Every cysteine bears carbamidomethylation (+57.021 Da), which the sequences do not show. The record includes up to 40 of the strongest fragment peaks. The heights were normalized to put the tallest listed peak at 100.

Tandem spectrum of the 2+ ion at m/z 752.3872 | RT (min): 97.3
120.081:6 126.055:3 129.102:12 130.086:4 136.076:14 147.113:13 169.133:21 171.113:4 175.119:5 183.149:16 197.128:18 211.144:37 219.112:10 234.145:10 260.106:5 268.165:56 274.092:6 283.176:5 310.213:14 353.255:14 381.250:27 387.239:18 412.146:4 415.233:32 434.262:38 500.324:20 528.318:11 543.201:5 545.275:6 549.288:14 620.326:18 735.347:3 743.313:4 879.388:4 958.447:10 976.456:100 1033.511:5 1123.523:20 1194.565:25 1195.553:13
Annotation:
m/z 120.081: imm F
m/z 129.102: y1-H2O
m/z 130.086: y1-NH3
m/z 147.113: y1
m/z 169.133: internal PV-CO
m/z 171.113: internal VA
m/z 183.149: a2
m/z 197.128: internal PV
m/z 211.144: b2
m/z 219.112: internal AF
m/z 234.145: y2
m/z 268.165: internal PVA
m/z 310.213: b3
m/z 353.255: a4
m/z 381.250: b4
m/z 415.233: internal PVAF
m/z 434.262: y4
m/z 500.324: a5
m/z 528.318: b5
m/z 543.201: internal PSGDAN[Deamidated]
m/z 549.288: y5
m/z 620.326: y6
m/z 735.347: y7
m/z 958.447: y10-H2O
m/z 976.456: y10
m/z 1123.523: y11
m/z 1194.565: y12
Rank 1: IPVAFPSGDAN[Deamidated]SLSK
Reliability: 99%
Alternatives: none found
Mods: deamidation on N11
Calculated monoisotopic mass: 1502.7617 Da
Precursor error: -1.2 ppm
Explained intensity: 86%
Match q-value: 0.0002
Protein match: DmX-like protein 2 (Dmxl2, Q8BPN8)
Protein positions: 546-560
Order taken from the database: I1-P2, P6-G8, S12-L13

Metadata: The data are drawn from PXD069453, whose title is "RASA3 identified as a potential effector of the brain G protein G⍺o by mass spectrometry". This sample is of Mus musculus origin. Experimental condition: material: whole brain lysate immunoprecipitate; treatment: control IgG IP; extract: gel plug in-gel tryptic digest. Protein cleavage by trypsin. The instrument was Q Exactive Plus.